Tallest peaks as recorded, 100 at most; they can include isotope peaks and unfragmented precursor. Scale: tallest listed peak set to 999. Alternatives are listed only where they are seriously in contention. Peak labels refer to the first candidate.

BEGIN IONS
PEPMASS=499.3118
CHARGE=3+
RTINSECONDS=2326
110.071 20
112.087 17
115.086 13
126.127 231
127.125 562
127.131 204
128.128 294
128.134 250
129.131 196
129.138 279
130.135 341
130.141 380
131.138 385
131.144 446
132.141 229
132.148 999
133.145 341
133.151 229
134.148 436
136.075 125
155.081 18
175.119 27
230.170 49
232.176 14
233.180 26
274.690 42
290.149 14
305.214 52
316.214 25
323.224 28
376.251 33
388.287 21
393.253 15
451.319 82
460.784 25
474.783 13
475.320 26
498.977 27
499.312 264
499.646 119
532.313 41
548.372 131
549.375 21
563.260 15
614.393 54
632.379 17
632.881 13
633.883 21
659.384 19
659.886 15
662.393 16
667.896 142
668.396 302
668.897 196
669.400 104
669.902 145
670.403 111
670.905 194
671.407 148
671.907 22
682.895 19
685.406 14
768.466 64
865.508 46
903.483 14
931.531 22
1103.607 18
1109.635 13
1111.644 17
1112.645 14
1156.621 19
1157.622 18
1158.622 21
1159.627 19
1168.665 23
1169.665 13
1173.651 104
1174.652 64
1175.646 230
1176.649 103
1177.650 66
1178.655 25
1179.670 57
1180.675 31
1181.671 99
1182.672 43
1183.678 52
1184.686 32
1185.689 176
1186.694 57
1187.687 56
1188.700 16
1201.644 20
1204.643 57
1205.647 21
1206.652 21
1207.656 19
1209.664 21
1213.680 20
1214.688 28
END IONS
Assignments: 112.087: R-NH3 immonium | 126.127: reporter | 127.125: reporter | 127.131: reporter | 128.128: reporter | 128.134: reporter | 129.131: reporter | 129.138: reporter | 130.135: reporter | 130.141: reporter | 131.138: reporter | 131.144: reporter | 132.141: reporter | 132.148: reporter | 133.145: reporter | 133.151: reporter | 134.148: reporter | 136.075: Y immonium | 274.690: y2++ | 305.214: whole tag | 316.214: b3++ | 376.251: b1+ | 393.253: b5++ | 451.319: y1+ | 474.783: b6++ | 475.320: b2+ | 499.312: precursor+++ | 499.646: precursor+++ 13C | 548.372: y2+ | 549.375: y2+ 13C | 614.393: b3-NH3+ | 865.508: y5+ | 931.531: b6-NH3+
Possible peptides:
1. [+304.2071]-AVRPGYPK[+304.2071]	99%
Modifications: a TMTpro tag on the N-terminus and a TMTpro tag on K8
Precursor error: -2.1 ppm
Protein match: Vitronectin (VTN, P04004)
Measured neutral mass: 1494.914 Da
Stretches of unproven order: P4-G5

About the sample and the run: Material from Homo sapiens was analysed. Cleavage enzyme: trypsin. How were the spectra acquired? On Orbitrap Exploris 480, using HCD.